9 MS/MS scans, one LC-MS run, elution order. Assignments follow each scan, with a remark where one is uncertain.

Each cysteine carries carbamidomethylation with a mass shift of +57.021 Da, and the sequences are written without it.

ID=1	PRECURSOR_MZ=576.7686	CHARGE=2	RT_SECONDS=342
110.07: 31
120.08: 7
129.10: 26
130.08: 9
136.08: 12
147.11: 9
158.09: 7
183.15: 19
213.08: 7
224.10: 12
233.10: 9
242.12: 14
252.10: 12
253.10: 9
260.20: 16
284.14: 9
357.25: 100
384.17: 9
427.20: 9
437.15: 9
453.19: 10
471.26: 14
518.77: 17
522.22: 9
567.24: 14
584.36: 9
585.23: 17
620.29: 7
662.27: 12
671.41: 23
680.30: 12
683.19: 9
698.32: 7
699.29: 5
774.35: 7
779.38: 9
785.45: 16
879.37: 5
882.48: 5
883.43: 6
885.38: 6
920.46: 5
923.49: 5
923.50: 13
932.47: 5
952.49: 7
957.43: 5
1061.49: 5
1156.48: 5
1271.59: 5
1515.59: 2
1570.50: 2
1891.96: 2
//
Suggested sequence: [+42.0106]-ASS[+79.9663]NSGGIPIK
Assignment confidence: low, 55%
Other candidates: [+42.0106]-AS[+79.9663]SNSGGIPIK [low, 45%]
Peak assignments for the leading candidate: y1-H2O at 129.10 | y1-NH3 at 130.08 | y1 at 147.11 | y2 at 260.20 | y3 at 357.25 | y10-H3PO4++ at 471.26 | b7-H3PO4 at 585.23 | y7 at 671.41 | b7 at 683.19 | b8-H3PO4 at 698.32 | y8 at 785.45

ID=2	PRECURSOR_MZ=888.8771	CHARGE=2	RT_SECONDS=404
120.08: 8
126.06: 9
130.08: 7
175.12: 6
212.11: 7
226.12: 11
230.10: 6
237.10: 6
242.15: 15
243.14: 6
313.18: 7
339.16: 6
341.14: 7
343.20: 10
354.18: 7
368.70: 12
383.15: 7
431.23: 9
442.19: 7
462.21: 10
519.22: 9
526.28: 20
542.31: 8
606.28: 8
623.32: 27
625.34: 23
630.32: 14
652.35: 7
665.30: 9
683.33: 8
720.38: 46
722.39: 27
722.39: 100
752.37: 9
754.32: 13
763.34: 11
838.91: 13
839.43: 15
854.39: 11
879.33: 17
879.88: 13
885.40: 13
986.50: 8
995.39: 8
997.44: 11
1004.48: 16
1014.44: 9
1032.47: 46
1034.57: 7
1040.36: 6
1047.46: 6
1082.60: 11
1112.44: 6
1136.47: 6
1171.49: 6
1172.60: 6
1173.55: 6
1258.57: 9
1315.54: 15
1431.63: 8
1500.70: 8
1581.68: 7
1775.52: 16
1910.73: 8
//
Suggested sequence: DFAGAGSSSLSS[+79.9663]PTADAR
Assignment confidence: medium, 75%
Other candidates: DFAGAGSSSLS[+79.9663]SPTADAR [very low, 10%]
Peak assignments for the leading candidate: imm(F) at 120.08 | y1 at 175.12 | b6 at 519.22 | y6 at 630.32 | parent-H2O++ at 879.88 | y10-H3PO4 at 986.50 | y9 at 997.44 | y11 at 1171.49 | y13 at 1315.54

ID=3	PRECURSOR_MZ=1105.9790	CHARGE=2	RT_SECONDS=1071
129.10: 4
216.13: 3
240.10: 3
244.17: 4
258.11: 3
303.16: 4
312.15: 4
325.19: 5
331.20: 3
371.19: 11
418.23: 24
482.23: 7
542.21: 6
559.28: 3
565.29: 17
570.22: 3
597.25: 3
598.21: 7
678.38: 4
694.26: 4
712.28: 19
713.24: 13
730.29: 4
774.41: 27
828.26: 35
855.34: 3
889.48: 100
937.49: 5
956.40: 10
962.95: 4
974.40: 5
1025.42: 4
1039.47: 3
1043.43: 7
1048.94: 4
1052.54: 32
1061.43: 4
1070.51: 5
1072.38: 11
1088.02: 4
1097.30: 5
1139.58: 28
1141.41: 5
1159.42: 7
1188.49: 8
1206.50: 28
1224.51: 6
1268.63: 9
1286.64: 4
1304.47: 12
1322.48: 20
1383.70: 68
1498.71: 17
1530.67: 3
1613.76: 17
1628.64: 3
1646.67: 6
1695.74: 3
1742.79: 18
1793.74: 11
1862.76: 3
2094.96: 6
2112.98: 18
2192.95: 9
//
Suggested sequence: STS[+79.9663]LEDDPFSYPNLFSSKP
Assignment confidence: medium, 80%
Other candidates: ST[+79.9663]SLEDDPFSYPNLFSSKP [very low, 10%]; S[+79.9663]TSLEDDPFSYPNLFSSKP [very low, 10%]
Peak assignments for the leading candidate: internal-SK at 216.13 | y2 at 244.17 | b3-H3PO4 at 258.11 | internal-SSK at 303.16 | internal-PNL at 325.19 | y3 at 331.20 | b4-H3PO4 at 371.19 | y4 at 418.23 | y5 at 565.29 | a5 at 570.22 | b5 at 598.21 | y6 at 678.38 | b6 at 713.24 | b7-H3PO4 at 730.29 | y7-H2O at 774.41 | b7 at 828.26 | y8 at 889.48 | y17-H3PO4++ at 962.95 | b9-H3PO4 at 974.40 | y9 at 1052.54 | b10-H3PO4 at 1061.43 | b9 at 1072.38 | y10 at 1139.58 | b10-H2O at 1141.41 | b10 at 1159.42 | b11-H3PO4 at 1224.51 | y11-H2O at 1268.63 | y11 at 1286.64 | b11-H2O at 1304.47 | b11 at 1322.48 | y12 at 1383.70 | y13 at 1498.71 | y14 at 1613.76 | b14-H2O at 1628.64 | b14 at 1646.67 | b15-H3PO4 at 1695.74 | y15 at 1742.79 | b15 at 1793.74 | b16-H2O at 1862.76

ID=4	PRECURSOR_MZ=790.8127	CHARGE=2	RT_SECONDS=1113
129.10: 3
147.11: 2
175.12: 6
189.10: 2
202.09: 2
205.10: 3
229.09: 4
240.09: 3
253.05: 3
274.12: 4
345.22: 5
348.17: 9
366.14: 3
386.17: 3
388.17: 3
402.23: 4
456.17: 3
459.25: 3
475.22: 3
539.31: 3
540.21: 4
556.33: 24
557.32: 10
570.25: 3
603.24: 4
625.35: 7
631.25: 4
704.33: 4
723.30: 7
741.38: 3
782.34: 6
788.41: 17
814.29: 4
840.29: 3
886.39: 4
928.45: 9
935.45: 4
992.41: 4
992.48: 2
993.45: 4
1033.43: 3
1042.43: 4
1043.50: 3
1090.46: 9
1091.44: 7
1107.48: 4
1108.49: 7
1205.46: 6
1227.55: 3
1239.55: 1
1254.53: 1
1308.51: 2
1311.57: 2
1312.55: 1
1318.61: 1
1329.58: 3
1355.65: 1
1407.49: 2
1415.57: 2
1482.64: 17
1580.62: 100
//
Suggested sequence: GGGGFDGM[+15.9949]YS[+79.9663]PGGGLR
Assignment confidence: high, 99%
Peak assignments: y1 at 175.12 | b4 at 229.09 | y3 at 345.22 | y6 at 556.33 | y11++ at 603.24 | y7-H3PO4 at 625.35 | b8-CH4SO at 631.25 | y8-H3PO4 at 788.41 | b9-H2O at 840.29 | y8 at 886.39 | y9-H3PO4 at 935.45 | y10-H3PO4 at 992.48 | y9 at 1033.43 | y10 at 1090.46 | y11-H3PO4 at 1107.48 | y11 at 1205.46 | y12-H3PO4 at 1254.53 | b15-H3PO4 at 1308.51 | y13-H3PO4 at 1311.57

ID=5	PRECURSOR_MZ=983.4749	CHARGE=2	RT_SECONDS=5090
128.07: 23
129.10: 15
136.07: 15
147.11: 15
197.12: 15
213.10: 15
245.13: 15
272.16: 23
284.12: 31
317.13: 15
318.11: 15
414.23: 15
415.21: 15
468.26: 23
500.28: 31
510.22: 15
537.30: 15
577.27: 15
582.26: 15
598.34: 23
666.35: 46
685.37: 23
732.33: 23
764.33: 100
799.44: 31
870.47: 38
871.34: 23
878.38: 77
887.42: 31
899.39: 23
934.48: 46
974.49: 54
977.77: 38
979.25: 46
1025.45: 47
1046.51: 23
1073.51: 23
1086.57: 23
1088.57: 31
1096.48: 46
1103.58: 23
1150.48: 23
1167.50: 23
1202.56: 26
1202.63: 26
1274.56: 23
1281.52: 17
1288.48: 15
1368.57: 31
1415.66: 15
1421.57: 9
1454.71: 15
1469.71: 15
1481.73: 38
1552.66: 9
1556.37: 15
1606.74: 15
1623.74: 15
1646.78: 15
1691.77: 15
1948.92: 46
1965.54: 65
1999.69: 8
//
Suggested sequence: ASALAALSNAAFNPS[+79.9663]PQQK
Assignment confidence: high, 99%
Peak assignments: y1-H2O at 129.10 | y1 at 147.11 | b5 at 414.23 | y4 at 500.28 | y6-H3PO4 at 666.35 | y13-H2O++ at 732.33 | y6 at 764.33 | b9 at 799.44 | b10 at 870.47 | y7 at 878.38 | parent-H3PO4++ at 934.48 | parent-H2O++ at 974.49 | y8 at 1025.45 | b12 at 1088.57 | y9 at 1096.48 | y10-NH3 at 1150.48 | y10 at 1167.50 | b13 at 1202.63 | y12 at 1368.57 | y15-NH3 at 1606.74 | y15 at 1623.74 | b17 at 1691.77

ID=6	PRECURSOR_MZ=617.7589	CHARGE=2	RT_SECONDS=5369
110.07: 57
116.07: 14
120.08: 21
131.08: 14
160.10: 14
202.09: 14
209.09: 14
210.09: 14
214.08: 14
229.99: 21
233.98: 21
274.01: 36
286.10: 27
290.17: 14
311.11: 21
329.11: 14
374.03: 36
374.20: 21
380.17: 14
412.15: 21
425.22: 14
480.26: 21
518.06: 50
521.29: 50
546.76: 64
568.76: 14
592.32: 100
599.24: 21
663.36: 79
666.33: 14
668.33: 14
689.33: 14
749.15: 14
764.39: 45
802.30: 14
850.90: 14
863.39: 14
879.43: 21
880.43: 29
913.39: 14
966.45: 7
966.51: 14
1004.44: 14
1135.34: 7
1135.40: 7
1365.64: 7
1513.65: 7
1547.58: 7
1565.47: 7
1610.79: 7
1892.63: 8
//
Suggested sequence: TS[+79.9663]SDTAAFAGAR
Assignment confidence: low, 55%
Other candidates: T[+79.9663]SSDTAAFAGAR [low, 40%]
Peak assignments for the leading candidate: imm(F) at 120.08 | y5 at 521.29 | parent-H3PO4++ at 568.76 | y6 at 592.32 | y7 at 663.36 | y8 at 764.39 | y9 at 879.43 | y10 at 966.45

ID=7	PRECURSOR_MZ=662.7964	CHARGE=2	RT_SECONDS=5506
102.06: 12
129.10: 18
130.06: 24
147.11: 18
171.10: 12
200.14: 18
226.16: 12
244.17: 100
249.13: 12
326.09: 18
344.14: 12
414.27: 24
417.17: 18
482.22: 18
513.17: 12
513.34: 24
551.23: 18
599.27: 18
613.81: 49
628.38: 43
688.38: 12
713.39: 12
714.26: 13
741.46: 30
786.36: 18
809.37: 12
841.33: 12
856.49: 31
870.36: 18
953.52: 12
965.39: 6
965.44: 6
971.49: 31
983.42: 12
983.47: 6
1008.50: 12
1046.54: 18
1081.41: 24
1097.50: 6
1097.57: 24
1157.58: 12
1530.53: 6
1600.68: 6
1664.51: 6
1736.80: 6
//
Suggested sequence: S[+79.9663]WDDIDVGLPK
Assignment confidence: high, 99%
Peak assignments: y1-H2O at 129.10 | y1 at 147.11 | y2-H2O at 226.16 | y2 at 244.17 | a2 at 326.09 | internal-DDI at 344.14 | y4 at 414.27 | y5 at 513.34 | parent-H3PO4++ at 613.81 | y6 at 628.38 | y7 at 741.46 | y8 at 856.49 | b8-H3PO4 at 870.36 | y9 at 971.49 | b9 at 1081.41 | y10 at 1157.58

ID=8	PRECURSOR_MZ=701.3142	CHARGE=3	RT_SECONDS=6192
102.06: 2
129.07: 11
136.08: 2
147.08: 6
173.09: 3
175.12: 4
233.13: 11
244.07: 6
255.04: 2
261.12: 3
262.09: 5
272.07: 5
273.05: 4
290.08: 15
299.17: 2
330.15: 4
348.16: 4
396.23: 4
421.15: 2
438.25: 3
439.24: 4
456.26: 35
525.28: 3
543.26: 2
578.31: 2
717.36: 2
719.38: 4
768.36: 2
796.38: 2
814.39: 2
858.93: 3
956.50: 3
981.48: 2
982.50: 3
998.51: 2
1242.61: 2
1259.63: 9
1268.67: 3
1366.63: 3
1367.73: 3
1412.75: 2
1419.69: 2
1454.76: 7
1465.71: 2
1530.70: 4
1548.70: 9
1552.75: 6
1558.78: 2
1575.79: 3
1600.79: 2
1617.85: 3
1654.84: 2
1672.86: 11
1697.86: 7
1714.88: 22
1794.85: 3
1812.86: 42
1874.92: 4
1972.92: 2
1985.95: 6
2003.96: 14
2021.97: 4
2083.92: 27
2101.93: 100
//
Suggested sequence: ECPYSVGGRPGRYS[+79.9663]PPSR
Assignment confidence: high, 99%
Peak assignments: a1 at 102.06 | imm(Y) at 136.08 | y1 at 175.12 | a2 at 262.09 | b2-H2O at 272.07 | b2 at 290.08 | internal-PYS-H2O at 330.15 | internal-PYS at 348.16 | y4-H2O at 438.25 | y4-NH3 at 439.24 | y4 at 456.26 | y5-H3PO4 at 525.28 | y14-NH3++ at 768.36 | y9-H3PO4 at 998.51 | y12-H3PO4 at 1268.67 | y12 at 1366.63 | y13-H3PO4 at 1367.73 | y14-H3PO4 at 1454.76 | y13 at 1465.71 | b14-H3PO4 at 1548.70 | y14 at 1552.75 | y15-H3PO4 at 1617.85 | y16-H3PO4 at 1714.88 | y16-H2O at 1794.85 | y16 at 1812.86 | y17-H3PO4 at 1874.92 | y17 at 1972.92 | parent at 2101.93

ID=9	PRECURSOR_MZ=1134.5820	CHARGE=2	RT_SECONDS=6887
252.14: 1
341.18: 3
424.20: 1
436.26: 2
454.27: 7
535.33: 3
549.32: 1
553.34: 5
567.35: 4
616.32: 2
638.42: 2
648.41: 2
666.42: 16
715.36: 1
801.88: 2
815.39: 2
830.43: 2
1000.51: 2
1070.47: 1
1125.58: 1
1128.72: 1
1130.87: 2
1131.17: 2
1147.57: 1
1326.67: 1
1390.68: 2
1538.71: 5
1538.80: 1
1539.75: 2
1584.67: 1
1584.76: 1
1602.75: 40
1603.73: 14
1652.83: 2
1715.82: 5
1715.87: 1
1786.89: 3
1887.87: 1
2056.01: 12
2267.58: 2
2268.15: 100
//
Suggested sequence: IVPATAIPDGWM[+15.9949]GLDVGPDSIK
Assignment confidence: fairly high, 90%
Peak assignments: internal-PATA at 341.18 | internal-PATAI at 454.27 | b6-H2O at 535.33 | b6 at 553.34 | y6 at 616.32 | b7-H2O at 648.41 | b7 at 666.42 | y15++ at 801.88 | y8 at 830.43 | parent-H2O++ at 1125.58 | y11 at 1147.57 | y13-CH4SO at 1326.67 | y13 at 1390.68 | y15-H2O at 1584.76 | y15 at 1602.75 | b16 at 1652.83 | y16 at 1715.82 | y17 at 1786.89 | y20 at 2056.01 | parent at 2268.15

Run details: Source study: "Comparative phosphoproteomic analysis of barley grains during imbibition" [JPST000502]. Sample details: organism: Hordeum vulgare; strain: Golden Promise; material: embryo; extract: phosphopeptide enrichment (HAMMOC, titania). Enzyme used for proteolysis: trypsin. Tandem mass spectra were obtained on TripleTOF 5600.